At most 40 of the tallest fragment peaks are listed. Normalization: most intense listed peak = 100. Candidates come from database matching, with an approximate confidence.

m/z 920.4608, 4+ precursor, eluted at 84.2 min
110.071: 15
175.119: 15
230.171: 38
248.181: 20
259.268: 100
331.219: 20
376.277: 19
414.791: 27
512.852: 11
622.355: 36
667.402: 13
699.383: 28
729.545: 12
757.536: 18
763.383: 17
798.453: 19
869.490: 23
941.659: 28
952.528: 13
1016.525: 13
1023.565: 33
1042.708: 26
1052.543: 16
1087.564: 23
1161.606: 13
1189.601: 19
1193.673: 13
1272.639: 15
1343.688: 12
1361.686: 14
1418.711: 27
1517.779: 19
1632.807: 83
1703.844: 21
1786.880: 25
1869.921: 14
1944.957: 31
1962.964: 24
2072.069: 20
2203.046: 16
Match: (tmt)-TPGHPEFGHTAGVDATTGPLGQGIAM(ox)AVGM(ox)AIAER 0.90
Modified residues: a TMT 6/10/11-plex tag on the N-terminus, oxidation on M26 and oxidation on M30
Calculated mass: 3677.8133 Da
Mass error: +0.2 ppm
Intensity explained: 60%
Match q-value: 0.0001
Measured neutral mass: 3677.814 Da
Assigned peaks: 110.071 H immonium, 175.119 y1, 230.171 intact tag, 331.219 b1, 622.355 b4, 699.383 y7-CH4SO, 763.383 y7, 798.453 y8-CH4SO, 869.490 y9-CH4SO, 1016.525 y10-CH4SO, 1052.543 b8, 1087.564 y11-CH4SO, 1161.606 a9, 1189.601 b9, 1272.639 b10-H2O, 1343.688 b11-H2O, 1361.686 b11, 1418.711 b12, 1517.779 b13, 1632.807 b14, 1703.844 b15, 1786.880 b16-H2O, 1944.957 b18-H2O, 1962.964 b18

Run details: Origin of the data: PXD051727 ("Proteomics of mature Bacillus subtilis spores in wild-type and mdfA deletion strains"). organism=Bacillus subtilis PY79. Sample conditions: strain: PY79; material: mature spores; extract: high pH reversed-phase peptide fraction; fraction: 6. The proteins underwent trypsin digestion. Acquired on Orbitrap Fusion.